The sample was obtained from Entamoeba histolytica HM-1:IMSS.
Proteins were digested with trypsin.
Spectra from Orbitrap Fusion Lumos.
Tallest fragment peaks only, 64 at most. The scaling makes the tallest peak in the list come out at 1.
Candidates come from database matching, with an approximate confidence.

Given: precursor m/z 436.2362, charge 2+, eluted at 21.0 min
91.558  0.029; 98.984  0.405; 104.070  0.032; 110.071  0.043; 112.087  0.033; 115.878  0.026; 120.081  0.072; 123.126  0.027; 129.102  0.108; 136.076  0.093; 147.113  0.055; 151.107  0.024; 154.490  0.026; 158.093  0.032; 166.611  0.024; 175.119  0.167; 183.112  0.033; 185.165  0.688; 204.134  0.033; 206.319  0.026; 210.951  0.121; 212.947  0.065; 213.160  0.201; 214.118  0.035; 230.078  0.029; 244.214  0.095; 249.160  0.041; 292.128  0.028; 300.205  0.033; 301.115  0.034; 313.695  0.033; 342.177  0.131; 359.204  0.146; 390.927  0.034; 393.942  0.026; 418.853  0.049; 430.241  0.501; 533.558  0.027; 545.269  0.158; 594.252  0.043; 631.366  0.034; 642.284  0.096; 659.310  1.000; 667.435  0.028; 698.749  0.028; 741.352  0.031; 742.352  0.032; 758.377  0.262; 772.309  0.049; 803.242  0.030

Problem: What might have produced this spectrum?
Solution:
1. IVNDAPSR (confident)

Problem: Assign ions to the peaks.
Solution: 112.087 (imm R-NH3); 158.093 (y1-NH3); 175.119 (y1); 185.165 (a2); 213.160 (b2); 214.118 (internal VN); 230.078 (internal ND); 301.115 (internal NDA); 342.177 (y3-NH3); 359.204 (y3); 430.241 (y4); 545.269 (y5); 642.284 (y6-NH3); 659.310 (y6); 741.352 (y7-NH3); 758.377 (y7)

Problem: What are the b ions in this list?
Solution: b2.

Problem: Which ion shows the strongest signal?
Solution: The signal at m/z 659.310 corresponds to y6, namely the last 6 residues (NDAPSR), charge 1+.

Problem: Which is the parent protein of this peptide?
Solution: PH domain-containing protein (EHI_127250, B1N2U3), residues 339 to 346.